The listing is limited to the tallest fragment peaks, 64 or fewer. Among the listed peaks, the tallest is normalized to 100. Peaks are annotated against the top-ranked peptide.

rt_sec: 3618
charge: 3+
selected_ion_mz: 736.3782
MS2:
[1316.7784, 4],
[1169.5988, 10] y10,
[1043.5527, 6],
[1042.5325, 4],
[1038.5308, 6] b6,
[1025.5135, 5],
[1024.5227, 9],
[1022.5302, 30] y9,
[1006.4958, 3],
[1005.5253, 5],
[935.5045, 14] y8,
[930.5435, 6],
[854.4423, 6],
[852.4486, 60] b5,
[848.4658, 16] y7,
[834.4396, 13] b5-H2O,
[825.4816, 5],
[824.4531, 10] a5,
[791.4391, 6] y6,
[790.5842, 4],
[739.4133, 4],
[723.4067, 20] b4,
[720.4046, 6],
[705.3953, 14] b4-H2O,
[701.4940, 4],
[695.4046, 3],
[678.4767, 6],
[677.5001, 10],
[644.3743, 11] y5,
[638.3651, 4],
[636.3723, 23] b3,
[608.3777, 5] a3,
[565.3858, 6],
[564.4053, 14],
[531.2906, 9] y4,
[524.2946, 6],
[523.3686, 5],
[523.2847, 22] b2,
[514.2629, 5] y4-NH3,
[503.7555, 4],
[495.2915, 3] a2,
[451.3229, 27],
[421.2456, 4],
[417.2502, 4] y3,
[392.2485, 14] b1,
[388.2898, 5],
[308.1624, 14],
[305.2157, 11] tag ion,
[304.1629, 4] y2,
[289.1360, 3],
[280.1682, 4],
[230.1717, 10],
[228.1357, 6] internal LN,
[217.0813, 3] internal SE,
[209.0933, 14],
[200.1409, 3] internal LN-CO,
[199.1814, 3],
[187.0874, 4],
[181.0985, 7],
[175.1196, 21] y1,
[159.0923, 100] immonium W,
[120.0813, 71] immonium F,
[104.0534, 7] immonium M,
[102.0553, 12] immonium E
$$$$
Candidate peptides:
1) (+304.21)-SMLSEWFSSGFLNLER [99%]
Monoisotopic mass: 2206.1053 Da
Intensity explained: 70%
Backbone bonds with an ion: 15 of 15
Protein's organism: Mus musculus
Residues whose order the peaks leave open: none

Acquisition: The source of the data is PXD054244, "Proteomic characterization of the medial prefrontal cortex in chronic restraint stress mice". The biological source of the sample is Mus musculus. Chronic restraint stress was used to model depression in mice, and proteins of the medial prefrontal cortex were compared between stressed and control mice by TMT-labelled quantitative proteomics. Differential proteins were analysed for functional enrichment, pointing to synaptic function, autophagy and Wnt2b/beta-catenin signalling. Experimental condition: material: medial prefrontal cortex. Proteins were cut into peptides with trypsin. Acquisition was done on Orbitrap Fusion Lumos.